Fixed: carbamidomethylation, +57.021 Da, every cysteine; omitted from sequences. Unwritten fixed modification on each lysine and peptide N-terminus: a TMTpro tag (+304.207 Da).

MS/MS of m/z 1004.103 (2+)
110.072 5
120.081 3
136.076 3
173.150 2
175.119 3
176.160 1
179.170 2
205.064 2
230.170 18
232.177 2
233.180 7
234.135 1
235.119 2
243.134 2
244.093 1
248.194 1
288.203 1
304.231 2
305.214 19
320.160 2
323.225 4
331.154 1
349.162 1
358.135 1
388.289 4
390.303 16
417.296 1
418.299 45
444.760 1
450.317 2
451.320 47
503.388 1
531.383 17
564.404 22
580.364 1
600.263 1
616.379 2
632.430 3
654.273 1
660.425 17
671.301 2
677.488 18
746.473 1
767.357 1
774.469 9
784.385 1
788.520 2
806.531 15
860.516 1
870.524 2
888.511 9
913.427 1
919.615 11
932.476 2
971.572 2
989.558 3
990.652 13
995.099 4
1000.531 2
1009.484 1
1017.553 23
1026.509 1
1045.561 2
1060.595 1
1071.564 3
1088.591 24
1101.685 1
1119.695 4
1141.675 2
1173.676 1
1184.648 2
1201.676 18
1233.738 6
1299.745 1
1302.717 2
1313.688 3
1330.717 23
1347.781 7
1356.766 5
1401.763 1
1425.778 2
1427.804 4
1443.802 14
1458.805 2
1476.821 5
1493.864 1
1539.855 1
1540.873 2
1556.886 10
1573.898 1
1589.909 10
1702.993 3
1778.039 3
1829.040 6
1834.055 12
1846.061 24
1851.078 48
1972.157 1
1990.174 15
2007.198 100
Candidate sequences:
  ILENNEALELLK	99%
PTMs: only the fixed ones; Molecular formula: C78[13C]14H157N17[15N]4O27; Calculated mass: 2006.1909 Da; Intensity explained: 71%; Bond coverage: 11 of 11; Protein's organism: Python bivittatus; Stretches of unproven order: none
Marked peaks:
mz,ion
2007.198,p
451.320,y1
418.299,b1
1088.591,b7
1330.717,b9
1017.553,b6
564.404,y2
305.214,tag ion
677.488,y3
1201.676,b8
531.383,b2
660.425,b3
390.303,a1
806.531,y4
1443.802,b10
990.652,y6
919.615,y5
1589.909,y11
1556.886,b11
774.469,b4
888.511,b5
1347.781,y9
1233.738,y8
1476.821,y10
1119.695,y7
995.099,p-H2O(2+)
989.558,a6
1313.688,b9-NH3
1071.564,b7-NH3
632.430,a3
1000.531,b6-NH3
788.520,y4-H2O
1184.648,b8-NH3
1458.805,y10-H2O
243.134,int. LE
1302.717,a9
1425.778,b10-H2O
1539.855,b11-NH3
1060.595,a7
1101.685,y7-H2O
860.516,a5
746.473,a4
244.093,int. EN
1173.676,a8
503.388,a2
358.135,int. ENN

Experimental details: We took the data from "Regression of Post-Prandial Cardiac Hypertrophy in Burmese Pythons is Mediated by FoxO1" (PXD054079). Source species: Python bivittatus. Recorded for this sample: material: heart ventricle tissue; mixed: pooled feeding timepoints (TMT multiplex). Proteins were digested with trypsin. Mass spectrometer: Q Exactive HF-X. Fragments with a clear isotope pattern were recalculated as singly charged ions.